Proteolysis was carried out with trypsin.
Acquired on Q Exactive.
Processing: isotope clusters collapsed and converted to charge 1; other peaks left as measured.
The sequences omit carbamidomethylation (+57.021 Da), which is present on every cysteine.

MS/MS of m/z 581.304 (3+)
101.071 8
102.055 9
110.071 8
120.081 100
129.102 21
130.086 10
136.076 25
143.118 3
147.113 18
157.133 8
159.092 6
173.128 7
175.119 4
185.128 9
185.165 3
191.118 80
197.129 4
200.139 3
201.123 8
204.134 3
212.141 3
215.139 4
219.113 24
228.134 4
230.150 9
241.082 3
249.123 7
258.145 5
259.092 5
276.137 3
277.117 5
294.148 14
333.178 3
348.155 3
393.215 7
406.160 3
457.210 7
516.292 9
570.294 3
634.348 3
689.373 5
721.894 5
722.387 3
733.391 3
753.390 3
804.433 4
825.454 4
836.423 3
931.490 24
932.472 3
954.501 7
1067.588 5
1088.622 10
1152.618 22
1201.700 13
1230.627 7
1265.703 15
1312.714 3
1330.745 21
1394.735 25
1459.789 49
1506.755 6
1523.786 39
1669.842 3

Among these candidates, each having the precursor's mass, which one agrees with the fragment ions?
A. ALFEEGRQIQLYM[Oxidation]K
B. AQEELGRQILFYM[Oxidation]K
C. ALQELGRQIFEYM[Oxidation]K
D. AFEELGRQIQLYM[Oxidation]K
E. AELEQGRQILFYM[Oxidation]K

Best fit: D

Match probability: 99%
Assigned peaks:
Imm-F: 120.081
a2: 191.118
y12-64: 1459.789
y12: 1523.786
Imm-Y: 136.076
y11: 1394.735
b2: 219.113
y9: 1152.618
y1-18: 129.102
y11-64: 1330.745
y1: 147.113
y10: 1265.703
y2: 294.148
y10-64: 1201.700
y1-17: 130.086
y9-64: 1088.622
Imm-E: 102.055
y2-64: 230.150
Imm-Q: 101.071
y3: 457.210
FE-28 internal: 249.123
y3-64: 393.215
y12-17: 1506.755
FE internal: 277.117
EE internal: 259.092
y12-18(2+): 753.390
b11-18(2+): 634.348
b3: 348.155
y4: 570.294
y2-18: 276.137
FEE internal: 406.160
EE-18 internal: 241.082